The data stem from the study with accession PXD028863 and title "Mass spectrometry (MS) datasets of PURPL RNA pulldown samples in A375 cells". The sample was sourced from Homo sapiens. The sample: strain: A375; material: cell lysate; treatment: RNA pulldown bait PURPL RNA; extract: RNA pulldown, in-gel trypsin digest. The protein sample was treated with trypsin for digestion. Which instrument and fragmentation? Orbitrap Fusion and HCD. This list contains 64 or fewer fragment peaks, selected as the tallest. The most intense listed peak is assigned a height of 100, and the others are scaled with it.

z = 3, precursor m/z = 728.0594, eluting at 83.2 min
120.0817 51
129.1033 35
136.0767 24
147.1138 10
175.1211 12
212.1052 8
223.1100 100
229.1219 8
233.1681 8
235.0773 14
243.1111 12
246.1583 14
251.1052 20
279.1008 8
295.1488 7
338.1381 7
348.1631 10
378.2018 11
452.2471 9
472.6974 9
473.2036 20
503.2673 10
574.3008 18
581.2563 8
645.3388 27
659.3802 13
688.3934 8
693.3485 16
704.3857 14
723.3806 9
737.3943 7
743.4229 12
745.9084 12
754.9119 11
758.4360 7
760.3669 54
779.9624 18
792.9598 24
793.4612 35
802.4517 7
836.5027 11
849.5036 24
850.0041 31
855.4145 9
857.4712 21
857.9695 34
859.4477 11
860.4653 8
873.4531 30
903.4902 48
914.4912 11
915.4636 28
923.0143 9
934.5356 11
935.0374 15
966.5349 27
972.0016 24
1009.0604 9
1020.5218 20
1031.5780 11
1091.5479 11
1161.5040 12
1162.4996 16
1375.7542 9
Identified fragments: y1 (147.11); y4 (378.20); y7 (693.35); y9 (903.49); y9^2 (452.25); y10 (1031.58); y14^2 (743.42); y15^2 (792.96); y16^2 (849.50); y17^2 (923.01); y18^2 (966.53); b2 (251.11); b3 (338.14); y1-H2O (129.10); y6-NH3^2 (295.15); y18-CH4SO^2 (934.54); a2 (223.11); int. SM(+15.99)I (348.16); immonium Y (136.08); y15^2 13C (793.46); y16^2 13C (850.00); y18-CH4SO^2 13C (935.04)
Top hit: SYSM(+15.99)IVNNLLKPISVEGSSK (confident, 99%)
Formula: C95H160N24O32S
Monoisotopic mass: 2181.1351 Da
Cleavages seen: 10 of 19
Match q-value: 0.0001
Protein match: Calcyclin-binding protein (CACYBP, Q9HB71)
Residues: 124-143
Residues whose order the peaks leave open: S1-Y2, N7-L10, P12-I13, S14-E16, G17-S19
Another precursor seems to contribute: MPPYDEQTQAFIDAAQEAR, charge 3, m/z 727.68; its peaks: y1 (175.12); y2 (246.16); y5 (574.30); y6 (645.34); y7 (760.37); y8 (873.45); y9 (1020.52); b10 (1161.50)